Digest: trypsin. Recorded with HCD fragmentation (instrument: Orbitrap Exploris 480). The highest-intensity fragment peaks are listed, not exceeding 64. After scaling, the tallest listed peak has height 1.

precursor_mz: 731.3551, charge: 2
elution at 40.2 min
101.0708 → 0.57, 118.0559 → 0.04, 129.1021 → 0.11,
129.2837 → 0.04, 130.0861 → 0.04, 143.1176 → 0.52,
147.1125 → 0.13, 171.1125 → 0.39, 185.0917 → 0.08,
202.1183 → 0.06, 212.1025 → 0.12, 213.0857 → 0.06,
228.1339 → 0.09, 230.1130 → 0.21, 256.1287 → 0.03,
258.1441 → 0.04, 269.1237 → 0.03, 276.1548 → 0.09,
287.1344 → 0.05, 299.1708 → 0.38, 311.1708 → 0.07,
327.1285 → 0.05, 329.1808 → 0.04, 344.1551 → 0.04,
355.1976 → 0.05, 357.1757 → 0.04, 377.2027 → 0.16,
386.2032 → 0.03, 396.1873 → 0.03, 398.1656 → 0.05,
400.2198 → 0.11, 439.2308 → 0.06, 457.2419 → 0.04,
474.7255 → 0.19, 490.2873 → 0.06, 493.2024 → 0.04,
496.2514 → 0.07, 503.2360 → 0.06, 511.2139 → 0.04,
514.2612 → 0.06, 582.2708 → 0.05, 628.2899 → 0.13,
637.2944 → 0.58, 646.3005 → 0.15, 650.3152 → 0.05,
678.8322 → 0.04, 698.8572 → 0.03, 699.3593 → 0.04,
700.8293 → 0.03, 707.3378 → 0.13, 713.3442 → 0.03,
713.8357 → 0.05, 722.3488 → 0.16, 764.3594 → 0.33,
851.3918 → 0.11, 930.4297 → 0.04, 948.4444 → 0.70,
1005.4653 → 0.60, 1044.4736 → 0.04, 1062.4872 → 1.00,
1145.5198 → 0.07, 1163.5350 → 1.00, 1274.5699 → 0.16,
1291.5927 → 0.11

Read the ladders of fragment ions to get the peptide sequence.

Neutral mass 1460.696 Da (precursor m/z 731.3551, 2+).

The y series is read from the C-terminus and starts from water plus a proton (19.018):
y1 147.1125: +128.0947 = K
y2 276.1548: +129.0423 = E
y3 377.2027: +101.0479 = T
y4 490.2873: +113.0846 = L/I
y5 650.3152: +160.0279 = C(+57.02)
y6 707.3378: +57.0226 = G
y7 764.3594: +57.0216 = G
y8 851.3918: +87.0324 = S
y9 948.4444: +97.0526 = P
y10 1005.4653: +57.0209 = G
y11 1062.4872: +57.0219 = G
y12 1163.5350: +101.0478 = T
y13 1291.5927: +128.0577 = Q
Spacing between the final y ion and MH+: 170.11 = a gap that could be A + V, or G + L/I

b series, N-terminal residue first, counted from a proton (1.007):
b2 171.1125: +170.1052 = a gap that could be A + V, or G + L/I
b3 299.1708: +128.0583 = Q
b4 400.2198: +101.0490 = T
b5 457.2419: +57.0221 = G
b6 514.2612: +57.0193 = G

Reading, N- to C-terminus: [170.1052]QTGGPSGGC[Carbamidomethyl]LTEK (unresolved stretches are given as masses). L is written for L/I.

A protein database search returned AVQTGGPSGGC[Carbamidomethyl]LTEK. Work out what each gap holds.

AV accounts for the 170.1052 gap (calc. 170.106).
Peptide mass: 1460.693 Da (calculated).

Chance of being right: 99%
Fragment annotation: imm(Q) 101.0708; y1-H2O 129.1021; y1-NH3 130.0861; a2 143.1176; y1 147.1125; b2 171.1125; internal PS 185.0917; internal QT-CO 202.1183; internal GGP 212.1025; internal VQ 228.1339; internal QT 230.1130; y2-H2O 258.1441; internal QTG-H2O 269.1237; y2 276.1548; internal QTG 287.1344; b3 299.1708; internal VQT-H2O 311.1708; internal VQT 329.1808; internal QTGG 344.1551; y3 377.2027; internal VQTG 386.2032; b4 400.2198; b5-H2O 439.2308; b5 457.2419; y9^2 474.7255; y4 490.2873; b6-H2O 496.2514; y10^2 503.2360; b6 514.2612; y12^2 582.2708; y13-H2O^2 637.2944; y13^2 646.3005; y5 650.3152; y6 707.3378; p-H2O^2 722.3488; y7 764.3594; y8 851.3918; y9-H2O 930.4297; y9 948.4444; y10 1005.4653; y11-H2O 1044.4736; y11 1062.4872; y12-H2O 1145.5198; y12 1163.5350; y13-NH3 1274.5699; y13 1291.5927